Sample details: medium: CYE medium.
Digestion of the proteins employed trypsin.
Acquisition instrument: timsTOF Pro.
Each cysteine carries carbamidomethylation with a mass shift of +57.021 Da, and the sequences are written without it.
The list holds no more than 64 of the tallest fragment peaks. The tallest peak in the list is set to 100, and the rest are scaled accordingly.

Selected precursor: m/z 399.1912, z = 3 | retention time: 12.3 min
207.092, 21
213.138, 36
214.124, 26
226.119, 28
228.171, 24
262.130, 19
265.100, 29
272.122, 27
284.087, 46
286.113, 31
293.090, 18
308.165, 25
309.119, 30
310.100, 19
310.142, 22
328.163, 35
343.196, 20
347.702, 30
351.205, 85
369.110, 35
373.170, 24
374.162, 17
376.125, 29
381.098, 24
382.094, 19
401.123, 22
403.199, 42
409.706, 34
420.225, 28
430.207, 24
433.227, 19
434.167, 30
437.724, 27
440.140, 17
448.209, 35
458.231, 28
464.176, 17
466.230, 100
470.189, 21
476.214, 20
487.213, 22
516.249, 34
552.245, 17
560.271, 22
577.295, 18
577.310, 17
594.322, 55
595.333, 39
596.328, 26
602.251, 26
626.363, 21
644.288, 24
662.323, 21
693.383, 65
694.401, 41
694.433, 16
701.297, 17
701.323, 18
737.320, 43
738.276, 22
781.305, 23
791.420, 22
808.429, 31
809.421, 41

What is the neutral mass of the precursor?
M = (m/z − 1.00728) × 3 = 1194.552 Da.

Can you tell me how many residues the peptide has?
Number of residues: 11.

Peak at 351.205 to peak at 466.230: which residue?
Gap 115.025: aspartate (D), residue mass 115.027.

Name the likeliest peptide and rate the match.
#1 SNGEDVKDGFK, probability 99%

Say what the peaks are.
internal DVK at 343.196, y_3 at 351.205, y_4 at 466.230, y_5-NH3 at 577.295, y_5 at 594.322, b_6 at 602.251, y_6 at 693.383, y_7 at 808.429

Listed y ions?
y3, y4, y5, y6 and y7.

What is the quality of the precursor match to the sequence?
The m/z should be 399.1912 in theory, so the error is +0.1 ppm.